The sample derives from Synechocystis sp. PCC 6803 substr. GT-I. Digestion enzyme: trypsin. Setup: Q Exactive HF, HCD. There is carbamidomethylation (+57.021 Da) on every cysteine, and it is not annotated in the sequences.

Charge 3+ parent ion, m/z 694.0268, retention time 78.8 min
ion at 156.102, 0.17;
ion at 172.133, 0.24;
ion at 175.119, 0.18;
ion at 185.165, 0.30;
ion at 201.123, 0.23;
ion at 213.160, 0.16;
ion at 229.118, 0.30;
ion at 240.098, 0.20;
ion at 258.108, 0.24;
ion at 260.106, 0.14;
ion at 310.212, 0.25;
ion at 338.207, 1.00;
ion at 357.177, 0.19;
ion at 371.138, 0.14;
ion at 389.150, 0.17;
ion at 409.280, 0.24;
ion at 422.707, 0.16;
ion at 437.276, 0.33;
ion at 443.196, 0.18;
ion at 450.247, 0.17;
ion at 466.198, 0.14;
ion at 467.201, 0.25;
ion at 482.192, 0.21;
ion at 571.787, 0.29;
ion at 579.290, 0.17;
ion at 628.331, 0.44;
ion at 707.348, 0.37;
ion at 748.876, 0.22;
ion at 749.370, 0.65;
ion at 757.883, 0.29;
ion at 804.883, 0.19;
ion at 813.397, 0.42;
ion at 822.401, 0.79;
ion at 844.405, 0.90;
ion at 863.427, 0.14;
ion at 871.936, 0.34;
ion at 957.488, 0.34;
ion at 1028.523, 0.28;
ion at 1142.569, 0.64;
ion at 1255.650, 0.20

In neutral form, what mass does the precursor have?
Applying (m/z − 1.00728) × 3 yields 2079.059 Da.

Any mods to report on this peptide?
Yes: cyclisation to pyroglutamate on the N-terminus.

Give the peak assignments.
175.119 [y1]; 185.165 [int. IV-CO]; 201.123 [int. VE-CO]; 213.160 [int. IV]; 229.118 [int. VE]; 240.098 [int. EQ-H2O]; 258.108 [int. EQ]; 260.106 [int. QM]; 310.212 [a3]; 338.207 [b3]; 357.177 [int. VEQ]; 371.138 [int. EQM-H2O]; 389.150 [int. EQM]; 409.280 [a4]; 422.707 [y6++]; 437.276 [b4]; 450.247 [y3]; 571.787 [y9++]; 579.290 [y4]; 628.331 [y10++]; 707.348 [y5]; 748.876 [y12-H2O++]; 749.370 [y12-NH3++]; 757.883 [y12++]; 813.397 [y13-H2O++]; 822.401 [y13++]; 844.405 [y6]; 863.427 [y14-NH3++]; 871.936 [y14++]; 957.488 [y7]; 1028.523 [y8]; 1142.569 [y9]; 1255.650 [y10]

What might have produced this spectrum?
(pyro)-QIIVEQMINAIHQEFQR (secure, 99%)

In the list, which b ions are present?
b3 and b4.